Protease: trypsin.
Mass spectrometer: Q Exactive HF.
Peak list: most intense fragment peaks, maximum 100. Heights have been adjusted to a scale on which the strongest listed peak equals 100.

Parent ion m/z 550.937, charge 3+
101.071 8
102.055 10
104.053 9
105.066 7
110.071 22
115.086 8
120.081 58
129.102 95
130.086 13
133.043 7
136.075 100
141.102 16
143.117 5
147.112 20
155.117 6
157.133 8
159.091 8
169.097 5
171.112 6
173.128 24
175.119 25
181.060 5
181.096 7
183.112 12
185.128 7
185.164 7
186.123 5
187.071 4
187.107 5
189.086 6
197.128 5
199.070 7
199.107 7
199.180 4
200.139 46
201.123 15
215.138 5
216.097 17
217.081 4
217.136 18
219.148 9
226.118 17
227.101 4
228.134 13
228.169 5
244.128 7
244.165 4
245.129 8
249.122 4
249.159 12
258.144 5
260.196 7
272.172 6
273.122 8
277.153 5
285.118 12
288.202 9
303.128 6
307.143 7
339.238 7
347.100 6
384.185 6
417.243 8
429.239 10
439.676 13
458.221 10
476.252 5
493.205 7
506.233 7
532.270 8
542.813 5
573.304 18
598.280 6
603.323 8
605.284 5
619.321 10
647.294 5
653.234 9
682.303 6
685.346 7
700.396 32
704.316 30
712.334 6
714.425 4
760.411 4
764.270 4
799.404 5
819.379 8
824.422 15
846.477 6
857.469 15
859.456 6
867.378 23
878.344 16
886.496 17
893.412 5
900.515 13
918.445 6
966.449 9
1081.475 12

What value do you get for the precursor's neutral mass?
1649.789 Da, from (m/z − 1.00728) × 3.

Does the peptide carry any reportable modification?
None.

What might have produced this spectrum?
NIVDKDVYGDDLER (99%)

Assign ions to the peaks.
102.055 = E immonium; 136.075 = Y immonium; 175.119 = y1; 200.139 = a2; 228.134 = b2; 277.153 = b5-NH3(2+); 417.243 = y3; 458.221 = int(VDKD); 532.270 = y4; 605.284 = y10(2+); 647.294 = y5; 685.346 = b6; 704.316 = y6; 712.334 = y12(2+); 867.378 = y7; 966.449 = y8; 1081.475 = y9
Probable co-eluting peptide: VKPGDHVIPTYIPQC[+57.0215]GEC[+57.0215]K, charge 4, m/z 550.28; its peaks: 147.112 = y1; 228.169 = b2; 307.143 = y2; 493.205 = y4; 653.234 = y5; 846.477 = b8; 878.344 = y7